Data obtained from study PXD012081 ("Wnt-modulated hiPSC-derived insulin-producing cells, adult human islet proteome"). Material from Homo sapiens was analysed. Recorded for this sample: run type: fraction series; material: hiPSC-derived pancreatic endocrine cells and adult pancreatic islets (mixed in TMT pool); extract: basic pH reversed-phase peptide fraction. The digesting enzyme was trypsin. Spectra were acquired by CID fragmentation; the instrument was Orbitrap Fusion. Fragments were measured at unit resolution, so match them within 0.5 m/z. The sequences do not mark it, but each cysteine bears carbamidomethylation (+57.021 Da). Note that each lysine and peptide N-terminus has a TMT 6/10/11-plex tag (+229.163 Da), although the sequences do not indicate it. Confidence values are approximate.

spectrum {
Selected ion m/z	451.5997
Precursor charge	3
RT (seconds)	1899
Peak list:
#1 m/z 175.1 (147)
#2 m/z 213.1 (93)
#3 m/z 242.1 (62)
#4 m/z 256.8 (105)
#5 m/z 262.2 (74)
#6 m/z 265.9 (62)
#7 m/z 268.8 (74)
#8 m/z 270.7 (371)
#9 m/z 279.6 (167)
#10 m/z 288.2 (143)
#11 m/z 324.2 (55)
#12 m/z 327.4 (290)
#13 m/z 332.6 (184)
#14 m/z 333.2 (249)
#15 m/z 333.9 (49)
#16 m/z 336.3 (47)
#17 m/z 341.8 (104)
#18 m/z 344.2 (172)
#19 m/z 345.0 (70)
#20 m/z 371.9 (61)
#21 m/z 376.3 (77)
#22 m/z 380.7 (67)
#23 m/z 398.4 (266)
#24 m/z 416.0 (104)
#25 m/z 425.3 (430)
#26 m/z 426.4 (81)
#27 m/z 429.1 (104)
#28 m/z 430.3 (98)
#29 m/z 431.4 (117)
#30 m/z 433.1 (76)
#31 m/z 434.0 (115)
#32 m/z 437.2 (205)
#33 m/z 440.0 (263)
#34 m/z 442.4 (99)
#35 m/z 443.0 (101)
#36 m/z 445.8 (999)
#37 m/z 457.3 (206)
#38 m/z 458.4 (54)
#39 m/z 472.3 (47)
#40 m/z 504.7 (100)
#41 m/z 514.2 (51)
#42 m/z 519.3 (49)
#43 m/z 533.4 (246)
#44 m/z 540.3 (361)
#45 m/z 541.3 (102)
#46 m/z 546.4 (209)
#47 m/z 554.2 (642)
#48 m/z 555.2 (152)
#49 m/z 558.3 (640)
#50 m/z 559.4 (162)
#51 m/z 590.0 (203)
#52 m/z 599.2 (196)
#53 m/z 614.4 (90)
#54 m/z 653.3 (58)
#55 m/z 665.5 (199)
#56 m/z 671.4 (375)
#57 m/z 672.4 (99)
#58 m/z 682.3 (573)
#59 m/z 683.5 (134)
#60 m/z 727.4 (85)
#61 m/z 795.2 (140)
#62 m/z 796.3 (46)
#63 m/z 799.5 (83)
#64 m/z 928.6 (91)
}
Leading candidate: NLTLQEHLR, 0.99
Mods: only the fixed ones
Molecular formula: C56[13C]4H102N17[15N]O17
Share of listed intensity explained: 61%
Bond coverage: 8 of 8
Protein match: Centrosomal protein of 85 kDa (CEP85, Q6P2H3)
Protein's organism: Homo sapiens
Measured neutral mass: 1351.777 Da
Identified fragments:
ion	m/z
y1	175.1
y3(2+)	213.1
y6(3+)	265.9
y4-H2O(2+)	268.8
y2	288.2
b4-H2O(2+)	327.4
b4(2+)	336.3
y5(2+)	341.8
b1	344.2
y6(2+)	398.4
y3	425.3
y3 13C	426.4
p-H2O(3+)	445.8
b2	457.3
b2 13C	458.4
b7(2+)	533.4
b3-H2O	540.3
y4	554.2
y4 13C	555.2
b3	558.3
b3 13C	559.4
b8(2+)	590.0
b4-H2O	653.3
b4	671.4
b4 13C	672.4
y5	682.3
b5	799.5
b6	928.6